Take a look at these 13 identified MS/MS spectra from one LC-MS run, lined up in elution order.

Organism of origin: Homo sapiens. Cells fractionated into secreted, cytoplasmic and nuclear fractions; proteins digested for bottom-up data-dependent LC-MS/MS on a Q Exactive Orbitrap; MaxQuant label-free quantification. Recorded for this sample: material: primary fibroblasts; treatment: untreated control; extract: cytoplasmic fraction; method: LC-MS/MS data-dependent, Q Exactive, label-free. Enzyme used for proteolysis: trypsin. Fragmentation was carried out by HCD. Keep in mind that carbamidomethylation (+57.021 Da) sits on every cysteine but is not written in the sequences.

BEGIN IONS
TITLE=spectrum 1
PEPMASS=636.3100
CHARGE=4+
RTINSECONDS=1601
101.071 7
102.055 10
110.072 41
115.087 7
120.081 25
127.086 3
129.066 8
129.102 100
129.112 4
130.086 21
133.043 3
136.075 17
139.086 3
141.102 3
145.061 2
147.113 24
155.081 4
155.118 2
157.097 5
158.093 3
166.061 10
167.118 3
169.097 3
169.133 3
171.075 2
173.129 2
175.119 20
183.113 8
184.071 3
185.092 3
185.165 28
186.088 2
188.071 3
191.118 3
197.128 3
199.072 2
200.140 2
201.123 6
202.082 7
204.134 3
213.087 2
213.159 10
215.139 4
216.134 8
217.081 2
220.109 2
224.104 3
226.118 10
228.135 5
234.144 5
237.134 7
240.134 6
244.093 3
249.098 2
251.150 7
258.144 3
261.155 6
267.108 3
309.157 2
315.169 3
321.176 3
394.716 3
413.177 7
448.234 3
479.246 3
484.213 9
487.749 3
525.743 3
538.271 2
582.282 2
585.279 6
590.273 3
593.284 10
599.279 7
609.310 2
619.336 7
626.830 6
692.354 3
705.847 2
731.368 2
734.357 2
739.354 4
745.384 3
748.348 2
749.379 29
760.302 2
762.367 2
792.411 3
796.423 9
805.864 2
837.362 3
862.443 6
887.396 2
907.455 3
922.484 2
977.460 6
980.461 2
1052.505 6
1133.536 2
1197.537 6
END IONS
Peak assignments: y(1) +K at 147.11, y(2) +S at 234.14, y(3) +S at 321.18, y(5) +SA at 479.25, y(6) +N at 593.28, y(7) +V at 692.35, y(8) +G at 749.38, b(9)(2+) at 525.74, b(10) +F at 1197.54, b(10)(2+) at 599.28, b(14)(2+) at 748.35, y(1)-H2O at 129.10, y(1)-NH3 at 130.09, y(2)-H2O at 216.13, y(8)-H2O at 731.37, b(10)-H2O(2+) at 590.27, b(14)-H2O(2+) at 739.35, SGG-H2O internal at 184.07, SGG internal at 202.08, PSGGN internal at 413.18, PSGGNA internal at 484.21, imm E at 102.06, imm F at 120.08, imm R at 129.11
Likeliest peptide: KVSRM(ox)EDTSFPSGGNAIGVNSASSK [90%]

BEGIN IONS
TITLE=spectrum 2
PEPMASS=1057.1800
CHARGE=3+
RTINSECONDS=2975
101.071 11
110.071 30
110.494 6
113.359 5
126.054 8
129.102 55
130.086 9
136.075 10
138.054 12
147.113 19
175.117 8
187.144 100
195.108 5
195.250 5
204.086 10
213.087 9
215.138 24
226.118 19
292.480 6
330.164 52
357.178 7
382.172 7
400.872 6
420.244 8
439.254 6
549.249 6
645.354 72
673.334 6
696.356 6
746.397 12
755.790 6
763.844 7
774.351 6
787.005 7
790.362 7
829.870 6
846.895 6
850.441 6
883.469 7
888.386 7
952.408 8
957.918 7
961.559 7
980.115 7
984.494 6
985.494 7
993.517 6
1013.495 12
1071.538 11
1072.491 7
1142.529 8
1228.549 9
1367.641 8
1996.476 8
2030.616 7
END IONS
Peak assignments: y(1) +K at 147.11, y(4) +SSV at 420.24, y(6) +PQ at 645.35, y(7) +T at 746.40, y(8) +H at 883.47, y(9) +T at 984.49, y(10) +S at 1071.54, b(2) +TI at 215.14, b(3) +D at 330.16, b(9) at 850.44, b(10) +Y at 1013.50, y(1)-H2O at 129.10, y(1)-NH3 at 130.09, y(13)-NH3 at 1367.64, y(15)-NH3(2+) at 790.36, a(2) at 187.14, PD internal at 213.09, PQ internal at 226.12, DLGA internal at 357.18, imm Q at 101.07, imm H at 110.07, imm Y at 136.08, y(9)+i at 985.49
Likeliest peptide: TIDLGAAAHYTGDKASPDQNASTHTPQSSVK as its M+1 isotope [90%]

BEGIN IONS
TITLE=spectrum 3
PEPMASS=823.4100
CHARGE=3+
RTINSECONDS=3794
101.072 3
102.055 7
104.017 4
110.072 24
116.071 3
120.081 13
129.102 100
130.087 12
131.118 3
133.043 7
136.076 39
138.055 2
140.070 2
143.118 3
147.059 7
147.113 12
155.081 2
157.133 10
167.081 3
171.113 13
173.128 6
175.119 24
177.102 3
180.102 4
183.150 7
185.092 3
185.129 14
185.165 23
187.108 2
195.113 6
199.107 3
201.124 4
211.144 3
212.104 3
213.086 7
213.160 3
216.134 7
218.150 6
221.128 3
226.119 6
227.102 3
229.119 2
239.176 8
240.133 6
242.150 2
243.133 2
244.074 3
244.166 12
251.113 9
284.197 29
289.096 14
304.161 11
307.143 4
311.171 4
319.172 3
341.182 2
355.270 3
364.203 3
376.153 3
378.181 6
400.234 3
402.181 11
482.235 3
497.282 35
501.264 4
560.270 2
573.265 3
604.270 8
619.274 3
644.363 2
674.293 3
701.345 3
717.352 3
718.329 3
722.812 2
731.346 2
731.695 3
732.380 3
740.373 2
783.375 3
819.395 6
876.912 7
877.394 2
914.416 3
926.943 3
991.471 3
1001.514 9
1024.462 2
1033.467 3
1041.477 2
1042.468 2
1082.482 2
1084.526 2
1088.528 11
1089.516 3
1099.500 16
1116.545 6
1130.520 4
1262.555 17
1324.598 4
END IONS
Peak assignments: y(1) +K at 147.11, y(2) +A at 218.15, y(3) +C at 378.18, y(5) +PE at 604.27, y(6) +L at 717.35, y(8) +QR at 1001.51, y(8)(2+) at 501.26, y(9) +D at 1116.55, y(14)(2+) at 819.40, y(15)(2+) +D at 876.91, b(2) +IV at 213.16, y(1)-H2O at 129.10, y(1)-NH3 at 130.09, y(2)-NH3 at 201.12, y(9)-NH3 at 1099.50, a(2) at 185.17, M(ox)EV internal at 376.15, imm Q at 101.07, imm E at 102.06, imm C(cam) at 133.04, imm Y at 136.08
Likeliest peptide: IVKM(ox)EVDYSATVDQRLPECAK [99%]

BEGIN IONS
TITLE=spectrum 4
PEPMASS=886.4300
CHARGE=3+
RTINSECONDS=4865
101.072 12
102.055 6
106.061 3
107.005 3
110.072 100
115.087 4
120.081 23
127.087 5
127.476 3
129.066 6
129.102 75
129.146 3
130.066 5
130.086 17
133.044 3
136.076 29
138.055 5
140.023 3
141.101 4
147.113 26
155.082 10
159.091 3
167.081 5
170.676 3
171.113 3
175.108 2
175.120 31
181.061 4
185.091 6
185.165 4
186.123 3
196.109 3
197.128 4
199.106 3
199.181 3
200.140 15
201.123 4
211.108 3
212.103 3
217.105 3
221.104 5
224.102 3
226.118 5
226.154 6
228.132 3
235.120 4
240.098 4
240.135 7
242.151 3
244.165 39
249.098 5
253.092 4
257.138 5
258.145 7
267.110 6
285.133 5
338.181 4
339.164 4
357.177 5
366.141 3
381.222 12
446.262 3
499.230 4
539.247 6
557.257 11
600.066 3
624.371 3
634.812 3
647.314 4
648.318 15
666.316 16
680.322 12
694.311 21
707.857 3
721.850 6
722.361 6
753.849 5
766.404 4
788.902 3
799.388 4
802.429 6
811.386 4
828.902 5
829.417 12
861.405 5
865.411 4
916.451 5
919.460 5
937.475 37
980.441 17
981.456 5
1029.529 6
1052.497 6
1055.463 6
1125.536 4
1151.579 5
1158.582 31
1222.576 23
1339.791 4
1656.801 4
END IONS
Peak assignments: y(1) +K at 147.11, y(2) +P at 244.17, y(3) +H at 381.22, y(8) at 937.48, y(9) +D at 1052.50, y(10) +V at 1151.58, b(8) at 980.44, b(10) +IE at 1222.58, b(11)(2+) +H at 680.32, b(12)(2+) +F at 753.85, y(1)-H2O at 129.10, y(1)-NH3 at 130.09, y(2)-H2O at 226.15, y(8)-H2O at 919.46, b(2)-NH3(2+) at 120.08, b(8)-CH4SO at 916.45, b(9)-CH4SO at 1029.53, b(10)-CH4SO at 1158.58, b(14)-CH4SO at 1656.80, HFVD internal at 499.23, PSEKD internal at 557.26, PSEKDH internal at 694.31, imm E at 102.06, imm H at 110.07
Likeliest peptide: VREFTM(ox)AEIEHFVDPSEKDHPK [90%]

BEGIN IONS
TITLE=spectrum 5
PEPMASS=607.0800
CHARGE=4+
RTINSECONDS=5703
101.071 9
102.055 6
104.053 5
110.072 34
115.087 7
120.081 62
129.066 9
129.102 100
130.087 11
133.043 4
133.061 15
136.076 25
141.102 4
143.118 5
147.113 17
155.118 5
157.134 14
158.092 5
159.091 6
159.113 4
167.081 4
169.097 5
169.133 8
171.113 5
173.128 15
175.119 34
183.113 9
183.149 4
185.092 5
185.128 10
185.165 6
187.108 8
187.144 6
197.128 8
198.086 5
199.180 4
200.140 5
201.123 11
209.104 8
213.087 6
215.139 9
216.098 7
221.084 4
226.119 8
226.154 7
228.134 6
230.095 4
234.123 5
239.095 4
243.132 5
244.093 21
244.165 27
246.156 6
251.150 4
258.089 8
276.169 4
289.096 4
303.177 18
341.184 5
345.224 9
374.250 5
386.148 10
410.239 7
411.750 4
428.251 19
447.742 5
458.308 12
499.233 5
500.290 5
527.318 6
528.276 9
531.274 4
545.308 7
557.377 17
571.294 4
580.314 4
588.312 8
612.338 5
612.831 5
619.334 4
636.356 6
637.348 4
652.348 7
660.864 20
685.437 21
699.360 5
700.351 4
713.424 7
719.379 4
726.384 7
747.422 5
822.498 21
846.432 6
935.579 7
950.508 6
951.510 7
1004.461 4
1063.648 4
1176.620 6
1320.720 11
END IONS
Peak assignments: y(1) +R at 175.12, y(2) +A at 246.16, y(3) +V at 345.22, y(4) +I at 458.31, y(5) +V at 557.38, y(6) +Q at 685.44, y(7) +H at 822.50, y(7)(2+) at 411.75, y(8) +L at 935.58, y(10)(2+) +CQ at 612.34, y(11) +P at 1320.72, y(11)(2+) at 660.86, y(12)(2+) +M at 726.38, b(2) +KA at 200.14, b(7) at 699.36, b(8) +F at 846.43, y(1)-NH3 at 158.09, y(11)-NH3(2+) at 652.35, b(2)-NH3 at 183.11, b(7)-H2O(2+) at 341.18, PCQ internal at 386.15, PCQL internal at 499.23, imm Q at 101.07, imm E at 102.06, imm M at 104.05, imm H at 110.07, imm F at 120.08, imm C(cam) at 133.04
Likeliest peptide: KALEEAGFKMPCQLHQVIVAR [90%]

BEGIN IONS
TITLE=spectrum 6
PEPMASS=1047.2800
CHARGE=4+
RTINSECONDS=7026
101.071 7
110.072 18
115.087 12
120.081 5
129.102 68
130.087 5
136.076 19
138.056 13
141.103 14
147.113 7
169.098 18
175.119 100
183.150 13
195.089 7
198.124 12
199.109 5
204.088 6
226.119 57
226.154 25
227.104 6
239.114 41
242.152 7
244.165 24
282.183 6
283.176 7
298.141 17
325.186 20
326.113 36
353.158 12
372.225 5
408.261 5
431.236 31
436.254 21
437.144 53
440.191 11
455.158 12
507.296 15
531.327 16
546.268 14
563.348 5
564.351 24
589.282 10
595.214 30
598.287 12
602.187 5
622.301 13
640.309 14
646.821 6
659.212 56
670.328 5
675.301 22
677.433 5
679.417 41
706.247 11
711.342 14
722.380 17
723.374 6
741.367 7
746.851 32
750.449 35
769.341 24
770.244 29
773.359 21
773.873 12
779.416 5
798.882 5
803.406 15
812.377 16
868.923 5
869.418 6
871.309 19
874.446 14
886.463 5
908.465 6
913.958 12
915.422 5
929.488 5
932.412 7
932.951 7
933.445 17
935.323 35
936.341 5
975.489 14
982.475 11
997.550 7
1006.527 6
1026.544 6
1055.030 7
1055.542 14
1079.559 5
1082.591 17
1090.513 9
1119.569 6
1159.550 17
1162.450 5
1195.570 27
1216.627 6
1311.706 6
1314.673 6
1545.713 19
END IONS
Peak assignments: y(1) +R at 175.12, y(4) +AAN at 431.24, y(5) +D at 546.27, y(6) +E at 675.30, y(7) +K at 803.41, y(8) +A at 874.45, y(9) +T at 975.49, y(10) +D at 1090.51, y(15) at 1545.71, y(15)(2+) at 773.36, y(18)(2+) +PAL at 913.96, y(21)(2+) +GPK at 1055.03, b(5) at 563.35, b(7) +SE at 779.42, b(8) +E at 908.47, b(11) +GTE at 1195.57, b(11)(2+) at 598.29, b(12)(2+) +P at 646.82, b(13)(2+) +E at 711.34, b(14)(2+) +A at 746.85, b(15)(2+) +M at 812.38, b(16)(2+) +L at 868.92, b(17)(2+) +Q at 932.95, b(17)(3+) at 622.30, b(18)(2+) +V at 982.48, y(24)-NH3(2+) at 1216.63, b(11)-H2O(2+) at 589.28, b(25)-H2O(2+) at 1311.71, PAG internal at 226.12, PAL internal at 282.18, GPK internal at 283.18, PEA internal at 298.14, PALPAG internal at 507.30, PEAMLQ internal at 670.33, imm Q at 101.07, imm H at 110.07, b(5)+i at 564.35, b(16)(2+)+i at 869.42, b(17)(2+)+i at 933.45
Likeliest peptide: ARVHVSEEGTEPEAMLQVLGPKPALPAGTEDTAKEDAANR as its M+1 isotope [90%]

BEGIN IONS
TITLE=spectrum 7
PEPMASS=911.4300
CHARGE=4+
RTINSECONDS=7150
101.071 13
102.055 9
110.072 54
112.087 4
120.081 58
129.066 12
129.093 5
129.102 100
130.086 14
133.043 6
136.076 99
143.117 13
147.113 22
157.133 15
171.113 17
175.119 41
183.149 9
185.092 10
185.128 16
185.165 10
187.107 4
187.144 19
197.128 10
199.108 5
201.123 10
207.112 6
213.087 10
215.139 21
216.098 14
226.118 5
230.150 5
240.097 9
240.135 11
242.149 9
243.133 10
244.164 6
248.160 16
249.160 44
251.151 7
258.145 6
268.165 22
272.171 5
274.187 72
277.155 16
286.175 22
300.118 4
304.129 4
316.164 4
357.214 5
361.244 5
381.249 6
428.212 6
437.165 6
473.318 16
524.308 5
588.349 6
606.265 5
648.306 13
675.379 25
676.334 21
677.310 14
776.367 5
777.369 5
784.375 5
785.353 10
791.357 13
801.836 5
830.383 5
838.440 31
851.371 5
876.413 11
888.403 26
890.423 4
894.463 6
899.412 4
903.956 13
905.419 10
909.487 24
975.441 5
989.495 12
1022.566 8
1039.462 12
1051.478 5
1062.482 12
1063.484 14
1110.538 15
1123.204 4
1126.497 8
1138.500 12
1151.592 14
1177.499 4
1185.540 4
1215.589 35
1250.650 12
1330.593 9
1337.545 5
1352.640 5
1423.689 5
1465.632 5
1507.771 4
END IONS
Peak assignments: y(1) +R at 175.12, y(4) +VAK at 473.32, y(5) +D at 588.35, y(6) +S at 675.38, y(7) +Y at 838.44, y(8) +A at 909.49, y(9) +I at 1022.57, y(10) +E at 1151.59, y(11) +V at 1250.65, y(16)(2+) at 903.96, y(21)(2+) at 1215.59, b(2) +YL at 277.16, b(14)-NH3(2+) at 830.38, a(2) at 249.16, PSD internal at 300.12, KEV internal at 357.21, PSDK internal at 428.21, AYSD internal at 437.17, imm E at 102.06, imm R-NH3 at 112.09, imm F at 120.08, imm C(cam) at 133.04, imm Y at 136.08
Likeliest peptide: YLTNAYSRDEFTNTCPSDKEVEIAYSDVAKR [90%]

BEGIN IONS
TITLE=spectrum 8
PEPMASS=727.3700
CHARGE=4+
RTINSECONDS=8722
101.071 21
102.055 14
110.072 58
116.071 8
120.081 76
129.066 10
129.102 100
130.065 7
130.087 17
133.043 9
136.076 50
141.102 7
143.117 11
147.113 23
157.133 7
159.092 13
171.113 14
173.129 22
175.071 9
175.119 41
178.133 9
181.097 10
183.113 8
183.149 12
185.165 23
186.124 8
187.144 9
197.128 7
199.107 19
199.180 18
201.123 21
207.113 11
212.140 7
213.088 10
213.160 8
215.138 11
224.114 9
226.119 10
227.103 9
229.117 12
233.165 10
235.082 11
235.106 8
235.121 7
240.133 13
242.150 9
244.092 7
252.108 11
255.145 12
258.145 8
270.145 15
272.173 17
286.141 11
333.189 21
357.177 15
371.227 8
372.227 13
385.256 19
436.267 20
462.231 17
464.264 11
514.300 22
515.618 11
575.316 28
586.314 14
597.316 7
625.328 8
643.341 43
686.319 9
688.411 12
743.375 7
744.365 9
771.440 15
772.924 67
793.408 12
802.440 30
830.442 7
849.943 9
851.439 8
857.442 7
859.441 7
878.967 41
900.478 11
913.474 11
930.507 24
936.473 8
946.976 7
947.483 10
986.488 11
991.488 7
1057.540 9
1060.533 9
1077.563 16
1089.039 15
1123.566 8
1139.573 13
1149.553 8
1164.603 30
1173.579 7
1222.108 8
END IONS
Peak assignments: y(1) +R at 175.12, y(2) +P at 272.17, y(3) +L at 385.26, y(4) +E at 514.30, y(5) +E at 643.34, y(6) +K at 771.44, y(7) +E at 900.48, y(12)(2+) at 772.92, y(12)(3+) at 515.62, y(13)(2+) +D at 830.44, y(14)(2+) +P at 878.97, y(14)(3+) at 586.31, y(15)(2+) +D at 936.47, y(17)(2+) +LQ(deam) at 1057.54, y(19)(2+) +TM at 1173.58, y(20)(2+) +P at 1222.11, b(2) +IV at 213.16, b(4) +NH at 464.26, b(7) +PTM at 793.41, y(2)-NH3 at 255.15, y(5)-H2O at 625.33, b(19)-H2O(2+) at 1123.57, a(2) at 185.17, a(4) at 436.27, LEK internal at 371.23, PDVREF internal at 744.37, imm E at 102.06, imm H at 110.07, imm F at 120.08
Likeliest peptide: IVNHPTMLQ(deam)DPDVREFLEKEELPR [85%] / another sequence or form [15%]

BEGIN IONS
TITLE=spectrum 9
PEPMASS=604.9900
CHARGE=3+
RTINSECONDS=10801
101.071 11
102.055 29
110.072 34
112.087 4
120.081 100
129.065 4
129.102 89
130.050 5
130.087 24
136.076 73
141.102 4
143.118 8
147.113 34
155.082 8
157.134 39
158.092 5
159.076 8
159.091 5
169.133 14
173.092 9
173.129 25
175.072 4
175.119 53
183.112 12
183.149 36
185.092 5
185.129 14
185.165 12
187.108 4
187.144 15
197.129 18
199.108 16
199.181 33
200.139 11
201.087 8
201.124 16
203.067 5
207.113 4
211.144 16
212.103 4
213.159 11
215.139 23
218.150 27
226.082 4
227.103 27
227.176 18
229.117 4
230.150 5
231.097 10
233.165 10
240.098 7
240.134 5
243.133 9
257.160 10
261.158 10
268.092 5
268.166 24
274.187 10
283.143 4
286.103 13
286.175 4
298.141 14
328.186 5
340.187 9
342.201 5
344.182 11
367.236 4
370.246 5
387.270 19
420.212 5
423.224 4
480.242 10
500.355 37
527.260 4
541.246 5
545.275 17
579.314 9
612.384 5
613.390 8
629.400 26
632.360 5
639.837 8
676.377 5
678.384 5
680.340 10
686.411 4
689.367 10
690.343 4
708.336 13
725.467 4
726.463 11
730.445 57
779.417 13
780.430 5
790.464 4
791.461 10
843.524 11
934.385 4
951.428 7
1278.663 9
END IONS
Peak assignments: y(1) +R at 175.12, y(2) +V at 274.19, y(3) +L at 387.27, y(4) +I at 500.36, y(5) +E at 629.40, y(6) +T at 730.45, y(7) +L at 843.52, y(1)-NH3 at 158.09, y(2)-NH3 at 257.16, y(3)-NH3 at 370.25, b(5)-H2O at 545.28, b(6)-H2O at 708.34, b(8)-H2O at 951.43, a(1) at 102.06, a(2) at 159.08, ELT internal at 344.18, imm R-NH3 at 112.09, imm F at 120.08, imm Y at 136.08
Likeliest peptide: EGTKFYNELTEILVR as its M+1 isotope [90%]

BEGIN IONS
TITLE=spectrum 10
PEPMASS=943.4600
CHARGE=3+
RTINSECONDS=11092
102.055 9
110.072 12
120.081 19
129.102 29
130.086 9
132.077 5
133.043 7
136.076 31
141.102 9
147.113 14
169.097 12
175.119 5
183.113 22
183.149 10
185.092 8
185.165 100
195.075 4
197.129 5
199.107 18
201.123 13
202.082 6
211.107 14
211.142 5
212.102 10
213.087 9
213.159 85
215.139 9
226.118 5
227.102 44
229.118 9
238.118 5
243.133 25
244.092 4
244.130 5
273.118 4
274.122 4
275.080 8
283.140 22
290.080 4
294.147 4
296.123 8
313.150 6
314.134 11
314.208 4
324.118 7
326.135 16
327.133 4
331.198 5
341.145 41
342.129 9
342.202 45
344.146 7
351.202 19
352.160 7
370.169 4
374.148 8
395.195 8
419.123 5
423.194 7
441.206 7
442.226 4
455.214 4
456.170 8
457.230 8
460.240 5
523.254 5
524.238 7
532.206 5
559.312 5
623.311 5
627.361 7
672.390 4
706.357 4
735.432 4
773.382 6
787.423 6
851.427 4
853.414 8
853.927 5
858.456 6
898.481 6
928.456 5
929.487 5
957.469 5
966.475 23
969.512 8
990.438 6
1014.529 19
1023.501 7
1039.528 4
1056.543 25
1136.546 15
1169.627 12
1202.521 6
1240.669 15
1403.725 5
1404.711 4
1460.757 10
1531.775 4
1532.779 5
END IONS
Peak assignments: y(1) +K at 147.11, y(3) +GF at 351.20, y(7) at 898.48, y(8) +A at 969.51, y(9) +S at 1056.54, y(10) +I at 1169.63, y(11) +A at 1240.67, y(12) +Y at 1403.73, y(13) +G at 1460.76, y(14) +A at 1531.78, y(18)(2+) at 966.48, y(19)(2+) +N at 1023.50, y(21)(2+) +PE at 1136.55, b(2) +VL at 213.16, b(3) +E at 342.20, y(1)-H2O at 129.10, y(1)-NH3 at 130.09, y(9)-NH3 at 1039.53, y(18)-H2O(2+) at 957.47, a(2) at 185.17, a(3) at 314.21, IS-H2O internal at 183.11, DP-CO internal at 185.09, PE-CO internal at 199.11, IS internal at 201.12, EV-H2O internal at 211.11, NP internal at 212.10, DP internal at 213.09, LE-CO internal at 215.14, PE internal at 227.10, EV internal at 229.12, LE internal at 243.13, EN internal at 244.09, PES-H2O internal at 296.12, PES internal at 314.13, DPE-H2O internal at 324.12, EVD-H2O internal at 326.14, PEN internal at 341.15, DPE internal at 342.13, EVD internal at 344.15, DPEN internal at 456.17, LEVD internal at 457.23, imm E at 102.06, imm F at 120.08, imm Y at 136.08, y(14)+i at 1532.78
Likeliest peptide: VLEVDPENPESSAGYAISAYRLDGFK as its M+1 isotope [85%] / VLEVDPEN(deam)PESSAGYAISAYRLDGFK [5%]
A deamidated peptide is hard to tell from a heavier isotope of the unmodified one.

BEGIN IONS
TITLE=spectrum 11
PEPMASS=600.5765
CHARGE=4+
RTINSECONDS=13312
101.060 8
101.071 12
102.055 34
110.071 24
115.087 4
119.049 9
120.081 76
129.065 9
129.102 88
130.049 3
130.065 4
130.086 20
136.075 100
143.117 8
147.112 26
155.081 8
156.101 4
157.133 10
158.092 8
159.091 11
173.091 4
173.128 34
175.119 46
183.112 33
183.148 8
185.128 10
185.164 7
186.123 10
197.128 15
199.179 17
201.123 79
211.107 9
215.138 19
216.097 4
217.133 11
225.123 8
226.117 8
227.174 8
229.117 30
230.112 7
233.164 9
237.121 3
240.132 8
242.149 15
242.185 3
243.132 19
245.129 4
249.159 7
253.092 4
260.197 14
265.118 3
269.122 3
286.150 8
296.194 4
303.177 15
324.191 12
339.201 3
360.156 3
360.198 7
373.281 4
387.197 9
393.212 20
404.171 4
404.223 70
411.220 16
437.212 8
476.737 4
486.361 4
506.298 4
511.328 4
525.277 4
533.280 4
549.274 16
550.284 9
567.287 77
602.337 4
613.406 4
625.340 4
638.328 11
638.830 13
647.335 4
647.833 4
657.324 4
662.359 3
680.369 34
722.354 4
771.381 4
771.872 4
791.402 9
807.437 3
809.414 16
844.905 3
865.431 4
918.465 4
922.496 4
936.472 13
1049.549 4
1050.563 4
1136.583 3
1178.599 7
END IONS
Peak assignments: y(1) +R at 175.12, y(2) +Q at 303.18, y(3) +T at 404.22, y(4) +Y at 567.29, y(5) +L at 680.37, y(6) +E at 809.41, y(7) +L at 922.50, b(2) +EV at 229.12, b(11)(2+) at 647.34, y(1)-NH3 at 158.09, y(2)-NH3 at 286.15, y(3)-NH3 at 387.20, y(4)-H2O at 549.27, y(5)-H2O at 662.36, y(6)-H2O at 791.40, b(2)-H2O at 211.11, b(3)-H2O at 324.19, b(4)-H2O at 411.22, b(11)-H2O(2+) at 638.33, a(1) at 102.06, a(2) at 201.12, LA-CO internal at 157.13, LA internal at 185.13, LE-CO internal at 215.14, LE-H2O internal at 225.12, TQ internal at 230.11, YT-CO internal at 237.12, KI internal at 242.19, LE internal at 243.13, HD internal at 253.09, YT internal at 265.12, HDLA internal at 437.21, imm Q at 101.07, imm H at 110.07, imm Y at 136.08, b(11)-H2O(2+)+i at 638.83, b(11)(2+)+i at 647.83
Likeliest peptide: EVLSLEEKIHDLALELYTQR [90%]

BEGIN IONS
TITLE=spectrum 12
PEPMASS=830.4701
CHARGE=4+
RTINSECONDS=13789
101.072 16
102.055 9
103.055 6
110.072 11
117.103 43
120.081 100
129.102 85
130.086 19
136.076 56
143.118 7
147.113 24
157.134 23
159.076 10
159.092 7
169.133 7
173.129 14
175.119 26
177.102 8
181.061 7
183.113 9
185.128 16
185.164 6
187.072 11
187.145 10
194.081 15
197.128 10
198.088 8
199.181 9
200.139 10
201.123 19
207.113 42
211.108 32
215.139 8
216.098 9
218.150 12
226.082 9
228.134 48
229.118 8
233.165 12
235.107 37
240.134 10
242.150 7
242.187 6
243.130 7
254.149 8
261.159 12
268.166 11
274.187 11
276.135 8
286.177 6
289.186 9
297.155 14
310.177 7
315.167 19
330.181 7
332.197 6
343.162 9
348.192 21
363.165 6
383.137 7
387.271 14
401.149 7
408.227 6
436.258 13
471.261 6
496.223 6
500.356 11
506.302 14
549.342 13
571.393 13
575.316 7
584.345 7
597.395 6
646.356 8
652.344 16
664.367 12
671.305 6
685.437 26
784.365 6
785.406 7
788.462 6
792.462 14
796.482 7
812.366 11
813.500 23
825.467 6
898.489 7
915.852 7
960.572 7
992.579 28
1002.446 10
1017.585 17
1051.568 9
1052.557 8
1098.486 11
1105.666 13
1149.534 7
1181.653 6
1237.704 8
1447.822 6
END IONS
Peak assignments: y(1) +K at 147.11, y(2) +A at 218.15, y(3) +A at 289.19, y(4) +F at 436.26, y(5) +I at 549.34, y(6) +D at 664.37, y(7) +K at 792.46, y(9) +SI at 992.58, y(10) +I at 1105.67, y(13) +NDL at 1447.82, y(14)(2+) +K at 788.46, b(2) +VQ at 228.13, b(3) +S at 315.17, b(5) +FL at 575.32, b(6) +A at 646.36, y(1)-H2O at 129.10, y(1)-NH3 at 130.09, y(2)-NH3 at 201.12, b(2)-NH3 at 211.11, b(3)-H2O at 297.16, a(2) at 200.14, SFL-H2O internal at 330.18, FLA internal at 332.20, NDL internal at 343.16, SFL internal at 348.19, QSF internal at 363.17, imm Q at 101.07, imm E at 102.06, imm F at 120.08
Likeliest peptide: VQSFLASLDGEKLELLKNDLISIKDIFAAK [99%]

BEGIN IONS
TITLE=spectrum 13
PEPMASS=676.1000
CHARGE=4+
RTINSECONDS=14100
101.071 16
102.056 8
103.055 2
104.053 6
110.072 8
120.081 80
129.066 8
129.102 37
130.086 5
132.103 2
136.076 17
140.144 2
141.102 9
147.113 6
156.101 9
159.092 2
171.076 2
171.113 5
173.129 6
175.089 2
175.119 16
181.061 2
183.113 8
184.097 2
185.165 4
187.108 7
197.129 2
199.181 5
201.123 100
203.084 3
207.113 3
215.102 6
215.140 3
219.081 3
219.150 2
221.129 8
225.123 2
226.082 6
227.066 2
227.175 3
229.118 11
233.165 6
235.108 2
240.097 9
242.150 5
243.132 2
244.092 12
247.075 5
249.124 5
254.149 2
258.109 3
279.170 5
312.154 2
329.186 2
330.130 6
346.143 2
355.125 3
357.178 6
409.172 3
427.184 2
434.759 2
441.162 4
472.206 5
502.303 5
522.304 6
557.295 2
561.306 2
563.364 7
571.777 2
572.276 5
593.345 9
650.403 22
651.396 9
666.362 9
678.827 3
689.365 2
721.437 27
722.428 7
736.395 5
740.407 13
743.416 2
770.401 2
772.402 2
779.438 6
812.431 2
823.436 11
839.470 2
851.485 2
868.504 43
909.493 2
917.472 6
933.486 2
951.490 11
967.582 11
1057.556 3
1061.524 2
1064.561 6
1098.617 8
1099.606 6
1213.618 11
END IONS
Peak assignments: y(1) +K at 147.11, y(4) +FIR at 563.36, y(5) +S at 650.40, y(6) +A at 721.44, y(7) +F at 868.50, y(7)(2+) at 434.76, y(8) +V at 967.58, y(9) +M at 1098.62, b(2) +DI at 229.12, b(3) +Q at 357.18, b(4) +D at 472.21, b(8) at 917.47, y(1)-H2O at 129.10, y(1)-NH3 at 130.09, y(7)-NH3 at 851.49, a(2) at 201.12, a(3) at 329.19, DV-CO internal at 187.11, SF-CO internal at 207.11, DV internal at 215.10, DM-CO internal at 219.08, SF internal at 235.11, EQ-H2O internal at 240.10, IQ internal at 242.15, QD internal at 244.09, DM internal at 247.08, EQ internal at 258.11, DVD internal at 330.13, VDM internal at 346.14, imm Q at 101.07, imm E at 102.06, imm M at 104.05, imm F at 120.08
Likeliest peptide: DIQDLKFGVEQDVDMVFASFIRK as its M+1 isotope [90%]